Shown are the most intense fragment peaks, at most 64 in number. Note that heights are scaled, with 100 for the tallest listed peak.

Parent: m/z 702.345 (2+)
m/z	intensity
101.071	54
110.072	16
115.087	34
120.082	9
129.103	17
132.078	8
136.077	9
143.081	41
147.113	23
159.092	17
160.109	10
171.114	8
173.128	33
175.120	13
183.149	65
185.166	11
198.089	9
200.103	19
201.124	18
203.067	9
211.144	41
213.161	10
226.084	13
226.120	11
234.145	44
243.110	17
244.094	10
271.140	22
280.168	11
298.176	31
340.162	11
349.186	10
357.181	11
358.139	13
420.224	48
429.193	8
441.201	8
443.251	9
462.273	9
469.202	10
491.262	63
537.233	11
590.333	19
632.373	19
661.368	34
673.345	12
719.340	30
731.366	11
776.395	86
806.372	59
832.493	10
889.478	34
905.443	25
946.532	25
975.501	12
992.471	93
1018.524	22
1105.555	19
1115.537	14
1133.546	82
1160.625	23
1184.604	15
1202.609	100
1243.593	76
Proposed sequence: AAQS[Formyl]EIDAVAWSK, probability 90%
PTMs: formylation on S4 | Chemical formula: C61H94N16O22 | Calculated monoisotopic mass: 1402.6729 Da | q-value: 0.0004 | Order not fixed by the main ion series: none
Annotation: 147.113 y1 +K, 234.145 y2 +S, 420.224 y3 +W, 491.262 y4 +A, 590.333 y5 +V, 661.368 y6 +A, 776.395 y7 +D, 889.478 y8 +I, 1018.524 y9 +E, 1133.546 y10 +S[Formyl], 143.081 b2 +AA, 271.140 b3 +Q, 129.103 y1-18, 1115.537 y10-18, 1243.593 y11-18, 115.087 a2, 101.071 immonium Q, 159.092 immonium W

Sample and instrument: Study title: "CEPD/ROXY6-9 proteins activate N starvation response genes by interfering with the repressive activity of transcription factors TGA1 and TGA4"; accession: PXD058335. Source species: Arabidopsis thaliana. Recorded for this sample: strain: Col-0; material: root; treatment: biotin 150 µM, 1 h; extract: streptavidin pull-down of biotinylated proteins. Cleavage enzyme: trypsin. MS used: Q Exactive HF. Fragment peaks have been charge-reduced to 1+ wherever their charge could be determined.